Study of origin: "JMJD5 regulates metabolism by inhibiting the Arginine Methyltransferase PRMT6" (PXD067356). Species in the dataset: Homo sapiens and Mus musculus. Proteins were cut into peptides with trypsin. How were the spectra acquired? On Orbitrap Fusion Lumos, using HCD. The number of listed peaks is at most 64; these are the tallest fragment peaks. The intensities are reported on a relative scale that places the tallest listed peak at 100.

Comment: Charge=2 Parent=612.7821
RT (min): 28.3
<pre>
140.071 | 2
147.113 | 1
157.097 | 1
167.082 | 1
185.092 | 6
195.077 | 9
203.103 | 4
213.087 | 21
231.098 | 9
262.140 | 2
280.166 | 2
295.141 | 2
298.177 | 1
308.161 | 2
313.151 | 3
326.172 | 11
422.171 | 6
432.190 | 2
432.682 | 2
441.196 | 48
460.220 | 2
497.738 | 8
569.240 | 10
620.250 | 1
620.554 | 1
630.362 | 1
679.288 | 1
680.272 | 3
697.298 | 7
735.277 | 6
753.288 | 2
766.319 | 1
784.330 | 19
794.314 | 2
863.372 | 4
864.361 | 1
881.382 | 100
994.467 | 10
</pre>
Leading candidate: ETLPSQFC(+57.02)DK
How sure: 99%
Other contenders: none
Elemental formula: C52H81N13O19S; Calculated monoisotopic mass: 1223.5492 Da; Backbone bonds with an ion: 8 of 9; Species: Homo sapiens; Measured neutral mass: 1223.550 Da
Peak annotations:
<pre>
140.071 | 2 = none
147.113 | 1 = y1
157.097 | 1 = internal PS-28
167.082 | 1 = internal PS-18
185.092 | 6 = internal PS
195.077 | 9 = none
203.103 | 4 = a2
213.087 | 21 = b2-18
231.098 | 9 = b2
262.140 | 2 = y2
280.166 | 2 = internal LPS-18
295.141 | 2 = internal PSQ-18
298.177 | 1 = internal LPS
308.161 | 2 = none
313.151 | 3 = internal PSQ
326.172 | 11 = b3-18
422.171 | 6 = y3
432.190 | 2 = y7-18^2
432.682 | 2 = y7-17^2
441.196 | 48 = y7^2
460.220 | 2 = internal PSQF
497.738 | 8 = y8^2
569.240 | 10 = y4
620.250 | 1 = internal PSQFC(+57.02)
620.554 | 1 = none
630.362 | 1 = none
679.288 | 1 = y5-18
680.272 | 3 = y5-17
697.298 | 7 = y5
735.277 | 6 = internal PSQFC(+57.02)D
753.288 | 2 = none
766.319 | 1 = y6-18
784.330 | 19 = y6
794.314 | 2 = none
863.372 | 4 = y7-18
864.361 | 1 = y7-17
881.382 | 100 = y7
994.467 | 10 = y8
</pre>